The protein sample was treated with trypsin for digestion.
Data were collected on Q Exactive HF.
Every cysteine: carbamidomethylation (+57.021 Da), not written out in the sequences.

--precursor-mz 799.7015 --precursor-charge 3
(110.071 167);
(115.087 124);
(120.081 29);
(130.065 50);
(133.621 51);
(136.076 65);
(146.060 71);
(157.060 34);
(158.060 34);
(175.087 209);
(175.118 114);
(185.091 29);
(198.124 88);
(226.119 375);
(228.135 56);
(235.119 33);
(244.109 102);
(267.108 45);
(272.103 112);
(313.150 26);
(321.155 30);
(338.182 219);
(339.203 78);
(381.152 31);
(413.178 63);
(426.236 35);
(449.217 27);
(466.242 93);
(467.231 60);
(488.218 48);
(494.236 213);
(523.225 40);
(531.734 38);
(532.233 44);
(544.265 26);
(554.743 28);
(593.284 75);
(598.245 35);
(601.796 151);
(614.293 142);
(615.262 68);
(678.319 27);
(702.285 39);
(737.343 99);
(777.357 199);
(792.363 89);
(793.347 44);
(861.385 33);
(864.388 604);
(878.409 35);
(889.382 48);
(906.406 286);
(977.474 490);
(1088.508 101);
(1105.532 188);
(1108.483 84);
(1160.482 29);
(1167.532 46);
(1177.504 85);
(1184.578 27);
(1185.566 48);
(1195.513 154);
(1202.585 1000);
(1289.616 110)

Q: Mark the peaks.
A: y1 175.118, y2 338.182, y4 614.293, y5 777.357, y6 864.388, y7 977.474, y8 1105.532, y9 1202.585, y9^2 601.796, y10 1289.616, b2 228.135, b4 494.236, b6 678.319, b7 792.363, b8 906.406, b9 1108.483, b9^2 554.743, b10 1195.513, y2-17 321.155, y3-18 449.217, y8-17 1088.508, y8-18^2 544.265, y9-18 1184.578, y9-17 1185.566, y9-17^2 593.284, y11-18^2 737.343, b8-17 889.382, b10-18 1177.504, a4 466.242, a8 878.409, int PS 185.091, int PQ-28 198.124, int PQ 226.119, int HP 235.119, int EH 267.108, int SPQ 313.150, int PQL 339.203, int NEH 381.152, int PSNN 413.178, int SPQL 426.236, int PSNNW(ox)S 702.285, Imm-H 110.071, Imm-F 120.081, Imm-Y 136.076

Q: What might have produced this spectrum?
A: LNEHPSNNW(ox)SPQLSYFEYR - high, 90%

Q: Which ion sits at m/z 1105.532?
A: m/z 1105.532 = y8; the last 8 residues (QLSYFEYR), charge 1+.

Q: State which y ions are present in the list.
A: y1, y2, y4, y5, y6, y7, y8, y9 and y10.

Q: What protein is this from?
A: Laminin subunit gamma-2 (LAMC2, Q13753), residues 319 to 337.

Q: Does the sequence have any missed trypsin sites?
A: Missed sites: 0.